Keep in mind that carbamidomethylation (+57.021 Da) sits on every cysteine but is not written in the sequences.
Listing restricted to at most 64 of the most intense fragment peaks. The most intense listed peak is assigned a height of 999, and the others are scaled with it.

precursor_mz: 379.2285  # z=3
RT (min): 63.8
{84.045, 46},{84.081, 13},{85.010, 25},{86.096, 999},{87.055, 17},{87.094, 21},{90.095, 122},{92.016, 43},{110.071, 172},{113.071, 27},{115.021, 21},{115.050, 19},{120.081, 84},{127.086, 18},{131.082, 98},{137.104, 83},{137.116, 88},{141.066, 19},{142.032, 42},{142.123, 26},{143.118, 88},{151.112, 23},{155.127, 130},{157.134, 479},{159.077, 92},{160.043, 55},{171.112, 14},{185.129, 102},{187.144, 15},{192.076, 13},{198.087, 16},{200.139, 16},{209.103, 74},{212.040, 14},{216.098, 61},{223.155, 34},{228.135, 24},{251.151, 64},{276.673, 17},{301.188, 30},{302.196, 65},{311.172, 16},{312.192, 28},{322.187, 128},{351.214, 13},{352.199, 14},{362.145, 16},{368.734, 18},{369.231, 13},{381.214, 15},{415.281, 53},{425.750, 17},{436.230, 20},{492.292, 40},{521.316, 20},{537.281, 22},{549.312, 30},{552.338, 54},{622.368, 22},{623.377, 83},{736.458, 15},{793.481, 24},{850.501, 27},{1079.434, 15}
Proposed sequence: ALTGGIAHLFK(+8) - 0.99
Modifications: a heavy SILAC label on K11
Backbone bonds with an ion: 9 of 10
Source protein: Dihydrolipoyl dehydrogenase, mitochondrial (DLD, P09622)
Location: 133-143
Precursor neutral mass: 1134.664 Da
Residues whose order the peaks leave open: A1-L2
Peaks accounted for:
- 155.127: y1+
- 302.196: y2+
- 415.281: y3+
- 552.338: y4+
- 276.673: y4++
- 623.377: y5+
- 312.192: y5++
- 736.458: y6+
- 368.734: y6++
- 793.481: y7+
- 850.501: y8+
- 425.750: y8++
- 185.129: b2+
- 137.116: y1-H2O+
- 352.199: b8-H2O++
- 157.134: a2+
- 87.055: int. GG-CO
- 115.050: int. GG
- 131.082: int. TG-CO
- 141.066: int. TG-H2O
- 143.118: int. GI-CO
- 159.077: int. TG
- 171.112: int. GI
- 198.087: int. TGG-H2O
- 209.103: int. AH
- 216.098: int. TGG
- 223.155: int. HL-CO
- 228.135: int. GGI
- 251.151: int. HL
- 322.187: int. IAH
- 86.096: imm L/I
- 110.071: imm H
- 120.081: imm F

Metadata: Organism of origin: Homo sapiens. SILAC labelling (light naive, heavy SBP-eIF4A1); streptavidin pulldown from lysates; pulldowns pooled; LC-MS/MS on Q Exactive. Experimental condition: strain: HEK293; material: cells; extract: streptavidin pulldown; silac mix: light naive cells vs heavy SBP-tagged eIF4A1-expressing cells. The proteins were cleaved with trypsin. The spectra were recorded on Q Exactive.